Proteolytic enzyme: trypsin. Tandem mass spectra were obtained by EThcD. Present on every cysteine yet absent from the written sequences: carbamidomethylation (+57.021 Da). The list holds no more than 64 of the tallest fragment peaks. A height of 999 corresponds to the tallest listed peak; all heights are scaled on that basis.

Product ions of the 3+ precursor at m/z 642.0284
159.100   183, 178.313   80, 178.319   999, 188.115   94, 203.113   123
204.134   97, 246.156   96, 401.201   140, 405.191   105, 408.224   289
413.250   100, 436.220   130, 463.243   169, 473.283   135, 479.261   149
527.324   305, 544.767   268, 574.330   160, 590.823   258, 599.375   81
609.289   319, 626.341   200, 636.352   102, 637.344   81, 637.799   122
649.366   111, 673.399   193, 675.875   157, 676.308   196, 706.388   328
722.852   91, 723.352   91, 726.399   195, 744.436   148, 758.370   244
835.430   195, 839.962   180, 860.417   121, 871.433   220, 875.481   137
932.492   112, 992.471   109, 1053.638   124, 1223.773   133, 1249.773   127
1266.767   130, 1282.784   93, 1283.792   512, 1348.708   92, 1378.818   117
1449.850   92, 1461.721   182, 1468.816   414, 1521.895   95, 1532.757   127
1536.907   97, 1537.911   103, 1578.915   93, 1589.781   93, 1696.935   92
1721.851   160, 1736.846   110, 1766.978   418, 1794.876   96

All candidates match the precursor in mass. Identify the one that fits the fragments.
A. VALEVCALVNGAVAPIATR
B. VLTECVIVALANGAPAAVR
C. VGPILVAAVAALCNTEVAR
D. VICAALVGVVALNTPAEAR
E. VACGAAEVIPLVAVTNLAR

Answer: E

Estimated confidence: 99%
Identified fragments: 246.16 -> y2, 473.28 -> y4, 574.33 -> y5, 673.40 -> y6, 744.44 -> y7, 1053.64 -> y10, 527.32 -> y10²⁺, 1536.91 -> y15, 159.10 -> z1, 1249.77 -> z12, 1378.82 -> z13, 1449.85 -> z14, 871.43 -> b9, 405.19 -> c4, 676.31 -> c7, 1468.82 -> c15, 1766.98 -> c18, 413.25 -> y8-H2O²⁺, 1521.90 -> z15+H, 1578.92 -> z16+H, 636.35 -> precursor-NH3³⁺, 1537.91 -> y15 isotope
Apparently also in the isolation window: NAELM[Oxidation]SLAEIEGGIAGFGK (3+), giving 204.13 -> y2, 408.22 -> y4, 479.26 -> y5, 649.37 -> y7, 706.39 -> y8, 835.43 -> y9, 1348.71 -> y14